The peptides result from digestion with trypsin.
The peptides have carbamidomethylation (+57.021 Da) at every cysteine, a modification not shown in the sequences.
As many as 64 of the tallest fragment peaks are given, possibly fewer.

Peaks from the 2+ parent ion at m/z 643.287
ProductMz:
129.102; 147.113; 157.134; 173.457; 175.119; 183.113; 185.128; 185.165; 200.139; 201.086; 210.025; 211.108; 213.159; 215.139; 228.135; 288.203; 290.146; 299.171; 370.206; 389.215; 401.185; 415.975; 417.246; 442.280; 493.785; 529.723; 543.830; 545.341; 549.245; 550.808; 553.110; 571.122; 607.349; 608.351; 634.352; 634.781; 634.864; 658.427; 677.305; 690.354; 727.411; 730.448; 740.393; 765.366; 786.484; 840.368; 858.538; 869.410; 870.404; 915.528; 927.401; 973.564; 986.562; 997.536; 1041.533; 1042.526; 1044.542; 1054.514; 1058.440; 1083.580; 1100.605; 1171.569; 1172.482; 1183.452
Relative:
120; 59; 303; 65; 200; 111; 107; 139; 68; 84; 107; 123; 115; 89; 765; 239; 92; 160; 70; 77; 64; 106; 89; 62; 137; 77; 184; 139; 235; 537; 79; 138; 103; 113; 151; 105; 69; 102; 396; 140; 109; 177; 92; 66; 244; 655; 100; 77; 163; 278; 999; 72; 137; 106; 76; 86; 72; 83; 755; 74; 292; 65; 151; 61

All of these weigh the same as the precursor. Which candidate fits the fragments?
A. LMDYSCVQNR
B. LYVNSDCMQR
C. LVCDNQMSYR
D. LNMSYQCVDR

It is D, LNMSYQCVDR. How many b and y ions does each candidate match? 2 for A, 2 for B, 3 for C and 11 for D.

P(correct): 99%
Annotation: 175.119 = y(1); 200.139 = a(2); 211.108 = b(2)-NH3; 228.135 = b(2); 290.146 = y(2); 389.215 = y(3); 529.723 = y(8)++; 549.245 = y(4); 634.781 = prec-NH3++; 677.305 = y(5); 840.368 = y(6); 927.401 = y(7); 1058.440 = y(8); 1172.482 = y(9)